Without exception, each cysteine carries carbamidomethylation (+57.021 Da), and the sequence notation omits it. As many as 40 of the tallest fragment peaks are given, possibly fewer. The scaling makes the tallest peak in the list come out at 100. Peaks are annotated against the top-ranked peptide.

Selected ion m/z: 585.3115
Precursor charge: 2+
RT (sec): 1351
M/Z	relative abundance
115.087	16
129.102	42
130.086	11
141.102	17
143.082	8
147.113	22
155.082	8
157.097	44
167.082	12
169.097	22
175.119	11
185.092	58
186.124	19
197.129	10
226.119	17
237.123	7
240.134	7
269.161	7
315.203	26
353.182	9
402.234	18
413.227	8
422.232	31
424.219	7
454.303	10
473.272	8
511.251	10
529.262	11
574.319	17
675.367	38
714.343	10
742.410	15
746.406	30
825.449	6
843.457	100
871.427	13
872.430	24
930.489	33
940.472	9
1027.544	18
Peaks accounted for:
- 147.11: y1
- 315.20: y3
- 402.23: y4
- 473.27: y5
- 574.32: y6
- 675.37: y7
- 746.41: y8
- 843.46: y9
- 422.23: y9(2+)
- 930.49: y10
- 1027.54: y11
- 143.08: b2
- 240.13: b3
- 424.22: b5
- 129.10: y1-H2O
- 130.09: y1-NH3
- 825.45: y9-H2O
- 413.23: y9-H2O(2+)
- 115.09: a2
- 141.10: int AP-CO
- 157.10: int PS-CO
- 167.08: int PS-H2O
- 169.10: int AP
- 185.09: int PS
- 353.18: int APSP
- 529.26: int PATTAS
Ranked matches:
- AAPSPATTASPAK - confident, 99%
Modified residues: none; Molecular formula: C50H84N14O18; Share of listed intensity explained: 78%; Bonds covered: 10 of 12; Source protein: Clathrin coat assembly protein AP180 (SNAP91, O60641); Position in protein: 620-632; Observed mass: 1168.608 Da; Order taken from the database: P11-A12

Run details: Species: Homo sapiens. Experimental condition: clinical group: histologically normal; time: adult; material: frontal cortex; extract: SDS-PAGE gel protein fractionation; method: gel fractionation, LTQ Orbitrap Elite; fraction: 07. Fragmentation by HCD.